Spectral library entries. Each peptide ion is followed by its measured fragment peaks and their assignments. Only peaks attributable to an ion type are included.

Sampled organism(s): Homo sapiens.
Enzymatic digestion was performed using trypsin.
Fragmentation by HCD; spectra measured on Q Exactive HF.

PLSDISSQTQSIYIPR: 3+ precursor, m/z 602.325
548.322 100 [y4] / 748.437 89 [y6] / 272.173 46 [y2]
413.207 40 [b4] / 661.405 32 [y5] / 183.150 29 [a2]
175.119 29 [y1] / 136.076 28 [immonium Y] / 876.499 28 [y7]
526.288 25 [b5] / 385.262 18 [y3] / 255.147 18 [y2-NH3]
211.146 16 [b2] / 977.538 16 [y8] / 613.320 16 [b6]
859.469 15 [y7-NH3] / 173.128 15 [int LS-CO] / 230.113 12 [int QT]
498.295 11 [a5] / 595.311 11 [b6-H2O] / 216.100 11 [int SQ]
828.420 9 [b8] / 201.126 9 [int LS] / 316.154 8 [int LSD]
212.104 8 [int QT-H2O] / 298.175 8 [b3]
How sure: secure, 99%

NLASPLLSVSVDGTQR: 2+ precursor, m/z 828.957
228.136 100 [b2] / 1271.703 91 [y12] / 200.141 76 [a2]
948.479 74 [y9] / 461.250 64 [y4] / 175.120 50 [y1]
299.172 48 [b3] / 762.377 45 [y7] / 576.277 39 [y5]
1061.564 35 [y10] / 1358.747 34 [y13] / 861.445 26 [y8]
211.146 23 [int PL] / 1429.776 23 [y14] / 183.151 18 [int PL-CO]
386.206 17 [b4] / 675.346 15 [y6] / 636.353 15 [y12 2+]
How sure: secure, 99%

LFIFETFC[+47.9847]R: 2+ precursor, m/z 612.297
86.097 100 [immonium L/I] / 175.120 23 [y1] / 120.082 22 [immonium F]
233.166 20 [a2] / 261.163 15 [b2] / 326.112 13 [y2]
574.233 6 [y4] / 850.352 5 [y6] / 473.187 4 [y3]
408.234 4 [int FIF]
How sure: probable, 90%